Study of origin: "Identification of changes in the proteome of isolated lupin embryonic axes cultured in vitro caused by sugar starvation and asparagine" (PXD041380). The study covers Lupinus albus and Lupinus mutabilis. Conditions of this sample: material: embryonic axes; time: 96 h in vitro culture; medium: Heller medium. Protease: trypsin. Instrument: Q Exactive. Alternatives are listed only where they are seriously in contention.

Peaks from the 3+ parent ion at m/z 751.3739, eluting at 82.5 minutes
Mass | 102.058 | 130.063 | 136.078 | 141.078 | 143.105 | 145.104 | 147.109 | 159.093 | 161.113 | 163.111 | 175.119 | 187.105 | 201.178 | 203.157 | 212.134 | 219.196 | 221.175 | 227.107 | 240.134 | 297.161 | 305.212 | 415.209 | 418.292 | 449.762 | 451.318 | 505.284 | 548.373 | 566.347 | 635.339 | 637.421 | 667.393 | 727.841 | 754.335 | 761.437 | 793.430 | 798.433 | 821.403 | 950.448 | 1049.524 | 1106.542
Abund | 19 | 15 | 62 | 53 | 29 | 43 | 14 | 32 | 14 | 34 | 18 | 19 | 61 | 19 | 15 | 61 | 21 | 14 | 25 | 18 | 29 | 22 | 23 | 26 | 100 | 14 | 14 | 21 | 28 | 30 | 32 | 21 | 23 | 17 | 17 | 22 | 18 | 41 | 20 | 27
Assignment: [+304.2054]-NSEWEVGYNAMTDK[+304.2054] (confidence 0.99)
Formula: C84[13C]14H150N24[15N]2O32S
Cleavages seen: 9 of 13
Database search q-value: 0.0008
Source protein: Putative chaperonin Cpn60/TCP-1 family, groEL-like apical domain, groEL-like equatorial (Lalb_Chr01g0004471, A0A6A5PU04)
Position in protein: 518-531
Measured neutral mass: 2251.100 Da
Residues the ladder does not order: N1-E3, Y8-A10
Fragment matches: 136.078 [Imm-Y], 159.093 [Imm-W], 305.212 [tag ion], 451.318 [y1], 566.347 [y2], 635.339 [b3], 667.393 [y3], 798.433 [y4], 821.403 [b4], 950.448 [b5], 1049.524 [b6], 1106.542 [b7]